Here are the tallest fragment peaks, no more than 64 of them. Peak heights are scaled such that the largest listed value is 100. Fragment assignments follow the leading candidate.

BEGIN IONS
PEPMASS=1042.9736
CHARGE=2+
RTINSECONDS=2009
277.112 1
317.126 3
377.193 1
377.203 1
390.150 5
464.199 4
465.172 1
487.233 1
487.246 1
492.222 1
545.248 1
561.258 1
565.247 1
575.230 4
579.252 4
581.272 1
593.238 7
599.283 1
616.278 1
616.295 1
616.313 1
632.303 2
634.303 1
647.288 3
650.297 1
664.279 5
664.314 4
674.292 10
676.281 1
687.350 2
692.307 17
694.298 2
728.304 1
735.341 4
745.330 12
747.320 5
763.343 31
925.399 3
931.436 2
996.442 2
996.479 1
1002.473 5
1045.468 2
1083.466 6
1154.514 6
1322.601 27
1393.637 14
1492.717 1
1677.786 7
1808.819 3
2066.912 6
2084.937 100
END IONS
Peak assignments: y3 = 377.193 | y4 = 492.222 | y5 = 579.252 | y6 = 650.297 | y9 = 925.399 | y10 = 996.442 | y11 = 1083.466 | y12 = 1154.514 | y14 = 1322.601 | y15 = 1393.637 | y16 = 1492.717 | y18 = 1677.786 | y19 = 1808.819 | b4 = 465.172 | b5 = 593.238 | b6 = 692.307 | b7 = 763.343 | b9 = 931.436 | b10 = 1002.473 | b3-H2O = 390.150 | b5-H2O = 575.230 | b6-H2O = 674.292 | b7-H2O = 745.330 | a5 = 565.247 | a6 = 664.314 | p = 2084.937 | int. MGQ = 317.126 | int. FMGQ = 464.199
Suggested sequence: EFMGQVAPAASASSTASDMAR
Chance of being right: 0.99
Other candidates: nothing close
Mods: none | Molecular formula: C85H137N25O32S2 | Calculated mass: 2083.9303 Da | Precursor mass error: +1.1 ppm | Protein match: Penicillin-binding protein (CCNA_02190, A0A0H3CA22) | Residues: 331-351 | Precursor neutral mass: 2083.933 Da | Residues whose order the peaks leave open: E1-F2, P8-A9, S13-T15, M19-R21

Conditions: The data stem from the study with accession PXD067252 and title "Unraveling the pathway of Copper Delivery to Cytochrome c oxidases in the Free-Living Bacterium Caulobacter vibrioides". The sample under study is from Caulobacter vibrioides NA1000. Sample details: strain: NA1000; material: whole cells. Enzyme: trypsin. What were the spectra measured on? timsTOF Pro.